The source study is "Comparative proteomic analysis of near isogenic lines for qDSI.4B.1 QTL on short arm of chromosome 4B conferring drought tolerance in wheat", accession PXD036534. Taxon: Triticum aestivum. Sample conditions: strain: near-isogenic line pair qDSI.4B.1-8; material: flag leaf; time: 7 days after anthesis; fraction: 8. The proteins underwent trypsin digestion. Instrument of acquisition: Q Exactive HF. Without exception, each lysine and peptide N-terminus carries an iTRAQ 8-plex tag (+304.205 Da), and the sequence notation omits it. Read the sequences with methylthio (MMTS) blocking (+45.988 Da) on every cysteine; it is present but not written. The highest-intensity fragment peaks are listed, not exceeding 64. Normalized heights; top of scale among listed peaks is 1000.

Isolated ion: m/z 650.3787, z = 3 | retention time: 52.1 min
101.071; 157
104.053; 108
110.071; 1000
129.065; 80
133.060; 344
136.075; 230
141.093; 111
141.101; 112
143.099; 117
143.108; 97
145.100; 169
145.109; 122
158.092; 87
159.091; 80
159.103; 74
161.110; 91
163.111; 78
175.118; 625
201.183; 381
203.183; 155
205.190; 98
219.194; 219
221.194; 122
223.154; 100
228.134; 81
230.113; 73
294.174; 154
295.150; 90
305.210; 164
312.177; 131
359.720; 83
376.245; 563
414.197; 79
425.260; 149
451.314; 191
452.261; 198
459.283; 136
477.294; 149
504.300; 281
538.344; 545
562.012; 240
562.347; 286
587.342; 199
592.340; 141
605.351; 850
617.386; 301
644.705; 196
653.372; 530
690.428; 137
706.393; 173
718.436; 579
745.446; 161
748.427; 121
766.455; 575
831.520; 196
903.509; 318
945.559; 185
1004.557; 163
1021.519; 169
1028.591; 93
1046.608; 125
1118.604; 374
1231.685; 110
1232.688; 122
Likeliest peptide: ATQIINTHIDILHR (0.99)
Chemical formula: C79[13C]7H145N26[15N]O24
Monoisotopic mass: 1948.1161 Da
Error: -0.9 ppm
Backbone bonds with an ion: 13 of 13
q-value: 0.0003
Ions assigned:
| m/z | ion |
|---|---|
| 101.071 | immonium Q |
| 110.071 | immonium H |
| 158.092 | y1-NH3 |
| 175.118 | y1 |
| 228.134 | internal IN |
| 230.113 | internal TQ |
| 295.150 | y2-NH3 |
| 305.210 | whole tag |
| 312.177 | y2 |
| 376.245 | b1 |
| 425.260 | y3 |
| 452.261 | y7^2 |
| 459.283 | b2-H2O |
| 477.294 | b2 |
| 538.344 | y4 |
| 587.342 | b3-H2O |
| 592.340 | b8^2 |
| 605.351 | b3 |
| 644.705 | p-NH3^3 |
| 653.372 | y5 |
| 706.393 | b10^2 |
| 718.436 | b4 |
| 766.455 | y6 |
| 831.520 | b5 |
| 903.509 | y7 |
| 945.559 | b6 |
| 1004.557 | y8 |
| 1028.591 | b7-H2O |
| 1046.608 | b7 |
| 1118.604 | y9 |
| 1231.685 | y10 |
| 1232.688 | y10 M+1 |